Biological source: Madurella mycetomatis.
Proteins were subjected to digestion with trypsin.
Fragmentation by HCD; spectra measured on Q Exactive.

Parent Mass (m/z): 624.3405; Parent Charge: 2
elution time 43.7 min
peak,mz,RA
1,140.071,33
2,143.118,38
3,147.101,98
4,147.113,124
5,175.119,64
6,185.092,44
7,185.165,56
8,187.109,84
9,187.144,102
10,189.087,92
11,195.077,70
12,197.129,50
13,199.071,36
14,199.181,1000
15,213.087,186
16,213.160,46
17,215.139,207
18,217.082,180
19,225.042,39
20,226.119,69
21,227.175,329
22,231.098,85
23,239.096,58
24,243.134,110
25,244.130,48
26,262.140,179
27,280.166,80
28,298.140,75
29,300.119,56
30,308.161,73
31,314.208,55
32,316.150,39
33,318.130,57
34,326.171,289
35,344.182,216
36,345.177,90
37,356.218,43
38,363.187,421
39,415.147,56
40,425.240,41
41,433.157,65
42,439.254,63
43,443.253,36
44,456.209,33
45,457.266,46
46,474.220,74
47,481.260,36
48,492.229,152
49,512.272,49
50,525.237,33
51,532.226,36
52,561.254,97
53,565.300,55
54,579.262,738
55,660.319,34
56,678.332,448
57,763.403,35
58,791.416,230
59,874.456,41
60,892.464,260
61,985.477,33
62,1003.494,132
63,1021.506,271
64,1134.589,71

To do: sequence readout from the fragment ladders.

For the precursor at m/z 624.3405 in charge state 2+, the neutral mass is 1246.666 Da.

y series read C-terminus first; origin at water plus a proton (19.018):
y1 147.113: +128.095 = K
y2 262.140: +115.027 = D
y3 363.187: +101.047 = T
y4 492.229: +129.042 = E
y5 579.262: +87.033 = S
y6 678.332: +99.070 = V
y7 791.416: +113.084 = L/I
y8 892.464: +101.048 = T
y9 1021.506: +129.042 = E
y10 1134.589: +113.083 = L/I
The whole peptide (MH+) lies 113.08 above the last y ion, matching L/I

b ions, from the N-terminus, starting at a proton (1.007):
b2 227.175: +226.168 = a gap consistent with L/I + L/I
b3 356.218: +129.043 = E
b4 457.266: +101.048 = T

The sequence assigned to this spectrum is LLETLVSETDK, and its computed mass is 1246.666 Da. Note that the steps do not separate L from I.

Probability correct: 99%
Marked peaks: y1 = 147.113, y2 = 262.140, y3 = 363.187, y4 = 492.229, y5 = 579.262, y6 = 678.332, y7 = 791.416, y8 = 892.464, y9 = 1021.506, y10 = 1134.589, b2 = 227.175, b3 = 356.218, b4 = 457.266, y2-H2O = 244.130, y3-H2O = 345.177, y4-H2O = 474.220, y5-H2O = 561.254, y6-H2O = 660.319, y8-H2O = 874.456, y9-H2O = 1003.494, b4-H2O = 439.254, a2 = 199.181, internal-LV-CO = 185.165, internal-VS = 187.109, internal-TL-CO = 187.144, internal-SE-CO = 189.087, internal-TL-H2O = 197.129, internal-SE-H2O = 199.071, internal-ET-H2O = 213.087, internal-LV = 213.160, internal-TL = 215.139, internal-SE = 217.082, internal-ET = 231.098, internal-LE = 243.134, internal-VSE-H2O = 298.140, internal-SET-H2O = 300.119, internal-TLV = 314.208, internal-VSE = 316.150, internal-SET = 318.130, internal-LET-H2O = 326.171, internal-LET = 344.182, internal-SETD = 433.157, internal-ETLV = 443.253